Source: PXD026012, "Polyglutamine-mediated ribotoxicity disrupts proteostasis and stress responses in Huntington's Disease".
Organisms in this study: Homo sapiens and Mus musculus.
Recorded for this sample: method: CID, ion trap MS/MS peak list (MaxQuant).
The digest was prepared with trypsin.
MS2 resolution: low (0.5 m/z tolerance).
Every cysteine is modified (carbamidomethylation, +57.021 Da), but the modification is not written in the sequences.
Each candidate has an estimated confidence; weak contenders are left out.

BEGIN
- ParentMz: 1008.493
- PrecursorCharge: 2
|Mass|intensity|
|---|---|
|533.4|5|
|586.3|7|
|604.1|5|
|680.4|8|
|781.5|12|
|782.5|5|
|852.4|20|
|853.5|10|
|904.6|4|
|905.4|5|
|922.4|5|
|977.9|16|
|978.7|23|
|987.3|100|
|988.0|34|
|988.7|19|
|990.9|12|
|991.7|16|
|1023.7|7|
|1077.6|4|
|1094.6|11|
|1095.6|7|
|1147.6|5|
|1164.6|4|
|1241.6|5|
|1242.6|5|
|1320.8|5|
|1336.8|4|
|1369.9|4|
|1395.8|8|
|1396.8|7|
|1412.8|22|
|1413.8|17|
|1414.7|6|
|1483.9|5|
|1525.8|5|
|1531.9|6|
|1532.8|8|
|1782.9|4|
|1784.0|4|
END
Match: GCTATLGNFAK(+43.01)ATFDAISK
Probability: 0.90
PTMs: carbamylation on K11 | Molecular formula: C87H138N24O29S | Cleavages seen: 10 of 18
Identified fragments: y5 533.4, b6-H2O 586.3, y6 680.4, y7 781.5, y7 isotope 782.5, y8 852.4, y8 isotope 853.5, b9-H2O 904.6, b9-NH3 905.4, b9 922.4, y9 1023.7, y10-NH3 1077.6, y10 1094.6, y10 isotope 1095.6, b11-NH3 1147.6, b11 1164.6, y11 1241.6, y11 isotope 1242.6, b13 1336.8, y13-NH3 1395.8, y13-NH3 isotope 1396.8, y13 1412.8, y13 isotope 1413.8, b14 1483.9, y14 1525.8, b17 1782.9, b17 isotope 1784.0